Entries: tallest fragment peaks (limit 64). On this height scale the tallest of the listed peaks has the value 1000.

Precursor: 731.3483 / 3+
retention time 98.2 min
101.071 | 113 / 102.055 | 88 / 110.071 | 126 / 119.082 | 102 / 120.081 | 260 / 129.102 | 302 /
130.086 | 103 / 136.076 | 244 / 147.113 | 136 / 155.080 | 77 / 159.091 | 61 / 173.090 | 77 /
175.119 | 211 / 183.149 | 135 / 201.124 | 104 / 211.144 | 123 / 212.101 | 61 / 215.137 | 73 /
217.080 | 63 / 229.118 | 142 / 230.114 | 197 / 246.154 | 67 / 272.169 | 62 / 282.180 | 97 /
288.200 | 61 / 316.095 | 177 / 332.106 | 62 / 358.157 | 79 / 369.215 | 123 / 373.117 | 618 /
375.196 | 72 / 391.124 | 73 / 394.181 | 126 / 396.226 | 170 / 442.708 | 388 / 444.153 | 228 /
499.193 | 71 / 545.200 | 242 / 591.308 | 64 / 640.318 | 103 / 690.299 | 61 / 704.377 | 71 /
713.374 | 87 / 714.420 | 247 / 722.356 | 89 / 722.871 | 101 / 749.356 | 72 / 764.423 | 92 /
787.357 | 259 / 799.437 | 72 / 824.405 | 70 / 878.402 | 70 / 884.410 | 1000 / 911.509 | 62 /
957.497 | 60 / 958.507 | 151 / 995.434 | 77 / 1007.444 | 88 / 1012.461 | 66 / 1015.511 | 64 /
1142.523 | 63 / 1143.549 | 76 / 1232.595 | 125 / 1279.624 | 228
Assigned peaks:
175.119,y1 +R
246.154,y2 +A
375.196,y3 +E
690.299,y6 +AED
787.357,y7 +P
394.181,y7 2+
884.410,y8 +P
442.708,y8 2+
1012.461,y9 +Q
1279.624,y12 +PGL
640.318,y12 2+
824.405,y16 2+
316.095,b3 +C(pyrocam)TA
373.117,b4 +G
444.153,b5 +A
545.200,b6 +T
995.434,y9-NH3
155.080,internal-PG
173.090,internal-TA
183.149,internal-PL-CO
211.144,internal-PL
212.101,internal-TAG-H2O
230.114,internal-TAG
282.180,internal-PLA
396.226,internal-PGLQ
101.071,immonium Q
102.055,immonium E
Proposed peptides: {"C(pyrocam)TAGATPLASPGLQPPAEDEAR": "more likely than not"}

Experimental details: The origin of the sample is Mus musculus. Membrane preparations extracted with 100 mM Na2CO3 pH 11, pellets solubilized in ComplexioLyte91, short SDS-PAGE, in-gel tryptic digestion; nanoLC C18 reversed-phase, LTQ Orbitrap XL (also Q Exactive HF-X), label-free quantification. Conditions of this sample: genotype: wild type; material: skeletal muscle; extract: integral membrane fraction (carbonate-extracted); time: adult. The peptides come from proteins digested with trypsin.